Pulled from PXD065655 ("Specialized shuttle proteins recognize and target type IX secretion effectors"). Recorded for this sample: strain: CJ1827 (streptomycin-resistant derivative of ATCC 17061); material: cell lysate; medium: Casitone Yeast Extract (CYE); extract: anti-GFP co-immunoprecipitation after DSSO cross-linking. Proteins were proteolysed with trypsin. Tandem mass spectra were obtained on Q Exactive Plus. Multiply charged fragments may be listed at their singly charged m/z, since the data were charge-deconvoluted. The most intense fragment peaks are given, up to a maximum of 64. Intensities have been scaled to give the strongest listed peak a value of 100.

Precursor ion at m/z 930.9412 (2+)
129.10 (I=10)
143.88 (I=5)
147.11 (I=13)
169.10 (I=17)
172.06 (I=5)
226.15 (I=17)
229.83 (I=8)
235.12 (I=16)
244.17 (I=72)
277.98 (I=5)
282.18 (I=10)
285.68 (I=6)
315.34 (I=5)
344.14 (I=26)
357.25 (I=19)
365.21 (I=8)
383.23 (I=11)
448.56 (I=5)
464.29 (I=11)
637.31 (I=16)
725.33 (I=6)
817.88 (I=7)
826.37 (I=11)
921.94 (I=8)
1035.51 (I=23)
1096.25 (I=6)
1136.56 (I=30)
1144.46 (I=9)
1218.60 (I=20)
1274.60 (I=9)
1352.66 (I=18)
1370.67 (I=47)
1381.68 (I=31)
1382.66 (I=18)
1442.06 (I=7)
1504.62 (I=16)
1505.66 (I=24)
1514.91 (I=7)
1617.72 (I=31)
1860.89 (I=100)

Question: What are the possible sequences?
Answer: LDDFPHTGAQSYGDLPK - high, 99%

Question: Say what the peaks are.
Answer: precursor at 1860.89, y2 at 244.17, y13 at 1370.67, b15 at 1617.72, y11 at 1136.56, b3 at 344.14, y10 at 1035.51, y3 at 357.25, y13-H2O at 1352.66, y2-H2O at 226.15, internal PH at 235.12, y12^2 at 637.31, b14 at 1504.62, y1 at 147.11, b7 at 826.37, y1-H2O at 129.10, precursor-H2O^2 at 921.94, b6 at 725.33